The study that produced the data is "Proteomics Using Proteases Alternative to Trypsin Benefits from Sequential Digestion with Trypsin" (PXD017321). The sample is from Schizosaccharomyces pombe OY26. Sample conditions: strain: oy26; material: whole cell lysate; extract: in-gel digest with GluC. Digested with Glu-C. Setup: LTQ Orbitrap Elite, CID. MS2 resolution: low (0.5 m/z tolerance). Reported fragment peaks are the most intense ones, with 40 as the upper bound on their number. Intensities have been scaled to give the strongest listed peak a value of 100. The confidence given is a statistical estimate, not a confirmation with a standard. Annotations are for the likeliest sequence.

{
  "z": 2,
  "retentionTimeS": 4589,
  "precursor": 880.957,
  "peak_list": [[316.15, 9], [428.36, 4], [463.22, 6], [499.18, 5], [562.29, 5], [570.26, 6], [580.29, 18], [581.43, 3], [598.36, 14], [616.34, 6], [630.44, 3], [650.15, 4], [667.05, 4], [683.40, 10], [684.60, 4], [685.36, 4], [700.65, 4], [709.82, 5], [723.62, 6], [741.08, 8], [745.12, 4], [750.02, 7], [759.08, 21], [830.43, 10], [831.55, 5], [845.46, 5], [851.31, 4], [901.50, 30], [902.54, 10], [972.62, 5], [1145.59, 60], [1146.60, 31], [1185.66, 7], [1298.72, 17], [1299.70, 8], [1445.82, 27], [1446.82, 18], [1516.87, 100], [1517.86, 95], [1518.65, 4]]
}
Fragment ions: y3 at 316.15, y4 at 463.22, y10 at 1145.59, y16++ at 845.46, b7 at 616.34, b12 at 1185.66, b13 at 1298.72, b14 at 1445.82, b15 at 1516.87, b15++ at 759.08, b6-H2O at 499.18, b7-H2O at 598.36, y10 isotope at 1146.60, b13 isotope at 1299.70, b14 isotope at 1446.82, b15 isotope at 1517.86
What it could be:
- AVASSTVPSKEQIFAPE: 90%
Modified residues: none
Monoisotopic mass: 1759.8992 Da
Source protein: Large ribosomal subunit protein uL30C (rpl701, O60143)
Protein positions: 2-18
Protein's organism: Schizosaccharomyces pombe
Order taken from the database: V2-V7, P8-Q12, P16-E17